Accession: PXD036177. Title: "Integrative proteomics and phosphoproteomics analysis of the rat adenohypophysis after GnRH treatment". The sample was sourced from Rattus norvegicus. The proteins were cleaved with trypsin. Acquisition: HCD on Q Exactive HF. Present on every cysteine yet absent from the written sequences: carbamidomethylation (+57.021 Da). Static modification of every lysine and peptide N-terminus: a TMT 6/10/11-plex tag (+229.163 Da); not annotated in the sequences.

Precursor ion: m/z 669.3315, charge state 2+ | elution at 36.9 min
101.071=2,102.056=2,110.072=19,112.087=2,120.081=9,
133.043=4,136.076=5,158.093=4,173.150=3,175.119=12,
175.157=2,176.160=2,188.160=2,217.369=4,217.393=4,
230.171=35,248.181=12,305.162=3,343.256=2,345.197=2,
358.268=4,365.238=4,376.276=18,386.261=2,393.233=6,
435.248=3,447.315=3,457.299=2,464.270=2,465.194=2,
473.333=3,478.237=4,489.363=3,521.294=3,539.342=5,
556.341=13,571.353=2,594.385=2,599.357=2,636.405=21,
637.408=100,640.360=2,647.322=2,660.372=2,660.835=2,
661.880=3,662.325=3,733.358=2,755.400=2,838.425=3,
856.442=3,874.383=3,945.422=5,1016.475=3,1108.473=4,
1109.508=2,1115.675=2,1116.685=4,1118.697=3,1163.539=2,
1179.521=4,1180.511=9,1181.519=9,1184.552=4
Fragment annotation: 175.119 y1; 874.383 y7; 945.422 y8; 393.233 b1; 464.270 b2; 521.294 b3; 755.400 b5; 856.442 b6; 1016.475 b7; 1163.539 b8; 158.093 y1-NH3; 305.162 y2-NH3; 465.194 y3-NH3; 838.425 b6-H2O; 365.238 a1; 112.087 immonium R-NH3; 120.081 immonium F; 133.043 immonium C(cam); 136.076 immonium Y; 230.171 intact tag
Putative peptide: YAGFSTCFR (confidence 99%)
Monoisotopic mass: 1336.6437 Da
Precursor error: +3.5 ppm
Matched intensity: 27%
Bond coverage: 7 of 8
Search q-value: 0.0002
Taxon: Rattus norvegicus